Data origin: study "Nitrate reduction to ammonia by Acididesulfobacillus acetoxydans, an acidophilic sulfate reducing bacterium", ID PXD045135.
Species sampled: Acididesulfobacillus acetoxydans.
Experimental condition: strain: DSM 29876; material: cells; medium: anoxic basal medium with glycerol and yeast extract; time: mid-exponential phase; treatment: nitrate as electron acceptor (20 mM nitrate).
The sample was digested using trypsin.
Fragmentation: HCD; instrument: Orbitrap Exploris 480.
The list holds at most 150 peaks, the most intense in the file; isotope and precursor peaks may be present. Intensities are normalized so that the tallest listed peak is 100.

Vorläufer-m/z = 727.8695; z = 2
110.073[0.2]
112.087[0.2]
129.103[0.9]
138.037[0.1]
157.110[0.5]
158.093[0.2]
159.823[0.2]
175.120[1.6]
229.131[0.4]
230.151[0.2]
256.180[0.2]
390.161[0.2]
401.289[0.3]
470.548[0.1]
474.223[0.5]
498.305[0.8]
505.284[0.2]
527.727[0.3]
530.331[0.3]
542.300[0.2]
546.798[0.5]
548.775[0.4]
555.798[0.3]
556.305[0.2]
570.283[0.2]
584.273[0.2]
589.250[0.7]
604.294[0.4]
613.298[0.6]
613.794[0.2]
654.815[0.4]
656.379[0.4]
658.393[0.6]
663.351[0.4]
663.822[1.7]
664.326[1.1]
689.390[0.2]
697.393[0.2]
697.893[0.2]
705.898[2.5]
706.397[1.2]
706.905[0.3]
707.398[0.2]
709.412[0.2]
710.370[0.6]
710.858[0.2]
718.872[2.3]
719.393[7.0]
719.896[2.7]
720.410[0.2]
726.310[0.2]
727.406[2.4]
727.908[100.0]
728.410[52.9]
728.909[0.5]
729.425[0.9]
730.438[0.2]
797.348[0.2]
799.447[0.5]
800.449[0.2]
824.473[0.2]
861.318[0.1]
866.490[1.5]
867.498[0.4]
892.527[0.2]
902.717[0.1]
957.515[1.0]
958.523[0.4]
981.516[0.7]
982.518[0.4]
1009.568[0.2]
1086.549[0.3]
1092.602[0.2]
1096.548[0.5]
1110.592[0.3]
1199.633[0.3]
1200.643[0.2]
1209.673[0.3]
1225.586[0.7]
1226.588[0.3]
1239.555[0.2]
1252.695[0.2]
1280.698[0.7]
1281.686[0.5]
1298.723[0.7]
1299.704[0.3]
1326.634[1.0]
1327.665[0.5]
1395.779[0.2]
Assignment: KTEDDHAQELLR
Match probability: 99%
Calculated mass: 1453.7161 Da
Share of listed intensity explained: 9%
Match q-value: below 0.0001
Source protein: Pyridoxamine 5'-phosphate oxidase (DEACI_1155, A0A8S0WWX2)
Species: Acididesulfobacillus acetoxydans
Observed mass: 1453.724 Da
Residues the ladder does not order: H6-A7
Peak assignments:
| m/z | ion |
|---|---|
| 718.872 | parent-H2O 2+ |
| 663.822 | y11 2+ |
| 175.120 | y1 |
| 866.490 | y7 |
| 664.326 | y11 2+ isotope |
| 1326.634 | y11 |
| 1225.586 | y10 |
| 589.250 | b5 |
| 981.516 | y8 |
| 613.298 | y10 2+ |
| 658.393 | y5 |
| 1096.548 | y9 |
| 157.110 | y1-H2O |
| 474.223 | b4 |
| 604.294 | y10-H2O 2+ |
| 982.518 | y8 isotope |
| 654.815 | y11-H2O 2+ |
| 867.498 | y7 isotope |
| 548.775 | y9 2+ |
| 1226.588 | y10 isotope |
| 401.289 | y3 |
| 530.331 | y4 |
| 527.727 | b9 2+ |
| 613.794 | y10 2+ isotope |
| 112.087 | Imm-R-NH3 |
| 230.151 | b2 |
| 158.093 | y1-NH3 |
| 584.273 | b10 2+ |
| 797.348 | b7 |
| 110.073 | Imm-H |